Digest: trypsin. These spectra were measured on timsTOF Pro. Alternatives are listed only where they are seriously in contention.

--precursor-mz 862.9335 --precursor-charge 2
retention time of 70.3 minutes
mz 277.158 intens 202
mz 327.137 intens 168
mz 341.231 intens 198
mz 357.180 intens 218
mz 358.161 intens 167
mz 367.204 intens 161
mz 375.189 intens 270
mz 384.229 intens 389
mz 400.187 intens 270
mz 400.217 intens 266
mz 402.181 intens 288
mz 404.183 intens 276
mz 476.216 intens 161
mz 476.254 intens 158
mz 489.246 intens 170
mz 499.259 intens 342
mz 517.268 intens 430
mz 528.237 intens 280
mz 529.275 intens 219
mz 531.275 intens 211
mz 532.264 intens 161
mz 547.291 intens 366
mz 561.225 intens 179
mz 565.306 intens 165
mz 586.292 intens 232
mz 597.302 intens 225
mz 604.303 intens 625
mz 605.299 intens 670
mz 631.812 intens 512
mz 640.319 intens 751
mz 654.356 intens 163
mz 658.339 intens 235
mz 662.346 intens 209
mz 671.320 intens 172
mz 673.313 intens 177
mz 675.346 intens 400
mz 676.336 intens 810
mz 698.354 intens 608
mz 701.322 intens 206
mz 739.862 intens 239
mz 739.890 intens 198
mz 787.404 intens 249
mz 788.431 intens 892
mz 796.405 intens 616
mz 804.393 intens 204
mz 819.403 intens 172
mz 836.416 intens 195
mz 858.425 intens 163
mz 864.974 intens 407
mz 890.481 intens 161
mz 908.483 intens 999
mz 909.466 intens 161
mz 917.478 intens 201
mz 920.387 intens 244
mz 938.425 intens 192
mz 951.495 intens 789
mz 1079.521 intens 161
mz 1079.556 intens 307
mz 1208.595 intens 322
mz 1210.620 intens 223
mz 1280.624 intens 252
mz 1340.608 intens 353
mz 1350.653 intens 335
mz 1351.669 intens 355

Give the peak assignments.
{"y3-H2O+": 357.18, "y3-NH3+": 358.16, "y3+": 375.19, "b4+": 400.22, "internal-EAFQ": 476.22, "b8++": 476.25, "y5-H2O+": 499.26, "y5+": 517.27, "b5-H2O+": 529.28, "b9-H2O++": 531.28, "b5+": 547.29, "b11-NH3++": 631.81, "b11++": 640.32, "b6+": 675.35, "b13++": 739.86, "b14-H2O++": 787.40, "b7+": 788.43, "b14++": 796.41, "y8-NH3+": 920.39, "b8+": 951.50, "b9+": 1079.56, "b10+": 1208.60, "b12+": 1350.65}

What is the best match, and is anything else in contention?
KAEAFQLYQEAAQLD
Confidence: secure

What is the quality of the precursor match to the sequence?
The m/z calculates to 862.9281, so the error is +6.2 ppm.

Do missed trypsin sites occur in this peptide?
It contains 1, located after K1.

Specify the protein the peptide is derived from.
Flotillin-1 (FLOT1, O75955), residues 341 to 355.

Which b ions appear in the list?
b4, b5, b6, b7, b8, b9, b10, b11, b12, b13 and b14.